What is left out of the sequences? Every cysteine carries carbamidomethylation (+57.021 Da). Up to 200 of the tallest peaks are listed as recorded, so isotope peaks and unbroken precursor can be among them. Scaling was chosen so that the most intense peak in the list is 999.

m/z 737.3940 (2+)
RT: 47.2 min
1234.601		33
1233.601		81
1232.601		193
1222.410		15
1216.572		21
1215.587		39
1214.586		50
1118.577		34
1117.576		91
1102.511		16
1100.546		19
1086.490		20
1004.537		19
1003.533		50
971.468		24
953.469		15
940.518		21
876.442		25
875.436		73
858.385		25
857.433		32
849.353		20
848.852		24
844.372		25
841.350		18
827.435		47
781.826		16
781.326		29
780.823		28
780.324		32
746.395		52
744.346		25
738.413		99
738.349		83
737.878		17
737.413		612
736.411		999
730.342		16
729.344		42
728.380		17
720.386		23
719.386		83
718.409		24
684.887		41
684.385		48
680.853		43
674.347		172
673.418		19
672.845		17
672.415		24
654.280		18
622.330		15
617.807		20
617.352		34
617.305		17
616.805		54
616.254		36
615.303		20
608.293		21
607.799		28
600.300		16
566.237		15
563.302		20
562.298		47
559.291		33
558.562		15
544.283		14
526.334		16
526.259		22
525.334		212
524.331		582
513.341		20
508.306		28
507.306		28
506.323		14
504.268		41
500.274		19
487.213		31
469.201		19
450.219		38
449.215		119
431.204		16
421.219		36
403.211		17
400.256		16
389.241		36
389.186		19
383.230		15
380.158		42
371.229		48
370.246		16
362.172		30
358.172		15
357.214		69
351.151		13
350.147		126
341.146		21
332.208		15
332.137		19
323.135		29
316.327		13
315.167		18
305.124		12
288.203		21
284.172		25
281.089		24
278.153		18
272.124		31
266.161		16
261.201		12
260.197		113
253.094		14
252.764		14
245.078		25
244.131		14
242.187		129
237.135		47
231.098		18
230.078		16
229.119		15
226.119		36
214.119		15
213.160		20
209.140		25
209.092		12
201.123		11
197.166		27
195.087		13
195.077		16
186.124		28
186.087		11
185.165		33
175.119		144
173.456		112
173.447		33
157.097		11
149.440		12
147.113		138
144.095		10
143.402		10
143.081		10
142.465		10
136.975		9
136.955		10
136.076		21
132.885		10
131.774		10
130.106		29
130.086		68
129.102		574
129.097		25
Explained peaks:
- 129.102: y1-H2O
- 130.086: y1-NH3
- 130.106: y1-H2O+i
- 147.113: y1
- 226.119: b2-H2O
- 242.187: y2-H2O
- 244.131: b2
- 260.197: y2
- 261.201: y2+i
- 357.214: b3
- 371.229: y3-H2O
- 389.241: y3
- 504.268: y4
- 559.291: y9^2
- 607.799: b10^2
- 1003.533: y8
- 1004.537: y8+i
- 1100.546: y9-NH3
- 1117.576: y9
- 1118.577: y9+i
- 1214.586: b10
- 1215.587: b10+i
Call: KDINIEEKDEIK
Estimated probability: 65%
Other possibilities: KIDNIEEKDIEK (confidence 5%); other (confidence 30%)

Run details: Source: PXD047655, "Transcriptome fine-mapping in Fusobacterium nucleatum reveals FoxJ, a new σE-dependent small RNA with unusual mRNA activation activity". Sample species: Fusobacterium nucleatum subsp. nucleatum ATCC 23726. Sample conditions: strain: ATCC 23726; material: cells; genome: NZ_CP028109.1. The protease used was trypsin. Instrument used: Orbitrap Fusion. Fragmentation used: HCD.